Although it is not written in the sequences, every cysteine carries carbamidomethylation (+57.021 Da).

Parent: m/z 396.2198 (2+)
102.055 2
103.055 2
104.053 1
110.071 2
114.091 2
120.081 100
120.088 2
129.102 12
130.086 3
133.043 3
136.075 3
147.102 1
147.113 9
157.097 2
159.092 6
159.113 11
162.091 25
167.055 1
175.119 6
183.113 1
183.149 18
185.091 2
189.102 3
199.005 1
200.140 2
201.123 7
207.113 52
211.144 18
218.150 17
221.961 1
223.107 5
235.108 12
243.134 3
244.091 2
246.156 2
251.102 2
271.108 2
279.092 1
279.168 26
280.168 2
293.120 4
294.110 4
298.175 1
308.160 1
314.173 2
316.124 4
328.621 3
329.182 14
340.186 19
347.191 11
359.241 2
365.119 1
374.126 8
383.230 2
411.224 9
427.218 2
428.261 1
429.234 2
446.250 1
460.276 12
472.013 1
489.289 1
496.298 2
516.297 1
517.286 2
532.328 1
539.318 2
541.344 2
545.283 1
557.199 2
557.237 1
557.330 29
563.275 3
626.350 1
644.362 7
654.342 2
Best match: FSPLEAK
Certainty: very strong, 99%
Formula: C37H58N8O11
Monoisotopic mass: 790.4225 Da
Measured neutral mass: 790.425 Da
Residues the ladder does not order: none
Ions assigned: imm(E) 102.055, imm(F) 120.081, y1-H2O 129.102, y1-NH3 130.086, y1 147.113, internal SP-CO 157.097, internal PL-CO 183.149, internal SP 185.091, y2-H2O 200.140, y2-NH3 201.123, a2 207.113, internal PL 211.144, y2 218.150, b2 235.108, internal LE 243.134, y5^2+ 279.168, internal SPL-H2O 280.168, internal SPL 298.175, y6-NH3^2+ 314.173, y3-H2O 329.182, internal PLE 340.186, y3 347.191, internal PLEA 411.224, internal SPLE 427.218, y4 460.276, y5-H2O 539.318, y5 557.330, y6-H2O 626.350, y6 644.362

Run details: The biological source of the sample is Chlamydomonas reinhardtii. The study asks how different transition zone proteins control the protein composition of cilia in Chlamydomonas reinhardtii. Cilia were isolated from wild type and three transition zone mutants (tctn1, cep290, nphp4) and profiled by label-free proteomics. Conditions of this sample: strain: 21gr (CC-1690, mt+); genotype: wild type; material: cilia. Digestion of the proteins employed trypsin. The mass spectrometer used was Q Exactive HF, with HCD as the fragmentation method.